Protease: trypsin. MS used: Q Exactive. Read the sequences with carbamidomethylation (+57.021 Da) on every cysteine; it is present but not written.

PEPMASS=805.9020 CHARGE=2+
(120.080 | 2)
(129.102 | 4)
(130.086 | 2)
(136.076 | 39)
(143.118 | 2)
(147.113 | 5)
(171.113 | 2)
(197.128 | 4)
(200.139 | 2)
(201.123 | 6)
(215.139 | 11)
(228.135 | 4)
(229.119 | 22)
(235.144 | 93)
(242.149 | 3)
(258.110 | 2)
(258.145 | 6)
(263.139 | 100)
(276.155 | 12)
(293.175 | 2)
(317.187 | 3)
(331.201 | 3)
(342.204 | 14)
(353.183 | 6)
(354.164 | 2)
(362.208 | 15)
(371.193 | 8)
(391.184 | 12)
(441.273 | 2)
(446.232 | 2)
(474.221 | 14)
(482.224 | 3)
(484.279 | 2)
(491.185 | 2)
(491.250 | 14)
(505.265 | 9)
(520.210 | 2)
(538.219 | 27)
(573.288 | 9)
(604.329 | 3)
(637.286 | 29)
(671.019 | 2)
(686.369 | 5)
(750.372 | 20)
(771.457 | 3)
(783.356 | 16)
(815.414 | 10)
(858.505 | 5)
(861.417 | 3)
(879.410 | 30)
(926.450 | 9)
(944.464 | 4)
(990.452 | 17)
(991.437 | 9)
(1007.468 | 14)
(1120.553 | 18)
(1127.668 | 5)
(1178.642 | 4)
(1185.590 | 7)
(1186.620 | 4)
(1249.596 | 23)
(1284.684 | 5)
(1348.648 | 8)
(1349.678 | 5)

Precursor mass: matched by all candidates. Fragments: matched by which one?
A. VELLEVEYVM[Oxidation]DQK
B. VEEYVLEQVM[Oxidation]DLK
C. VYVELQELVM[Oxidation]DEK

Option C. Matching b and y ions: 3 for A, 2 for B and 15 for C.

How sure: 99%
Fragment ions: 147.113 = y1; 276.155 = y2; 391.184 = y3; 538.219 = y4; 637.286 = y5; 750.372 = y6; 879.410 = y7; 1007.468 = y8; 1120.553 = y9; 1249.596 = y10; 1348.648 = y11; 263.139 = b2; 362.208 = b3; 491.250 = b4; 604.329 = b5; 129.102 = y1-H2O; 130.086 = y1-NH3; 258.145 = y2-H2O; 474.221 = y4-CH4SO; 520.210 = y4-H2O; 573.288 = y5-CH4SO; 686.369 = y6-CH4SO; 815.414 = y7-CH4SO; 861.417 = y7-H2O; 990.452 = y8-NH3; 235.144 = a2; 201.123 = internal VE-CO; 229.119 = internal VE; 242.149 = internal LQ; 258.110 = internal QE; 342.204 = internal VEL; 353.183 = internal ELQ-H2O; 371.193 = internal ELQ; 484.279 = internal LQEL; 505.265 = internal YVEL; 136.076 = immonium Y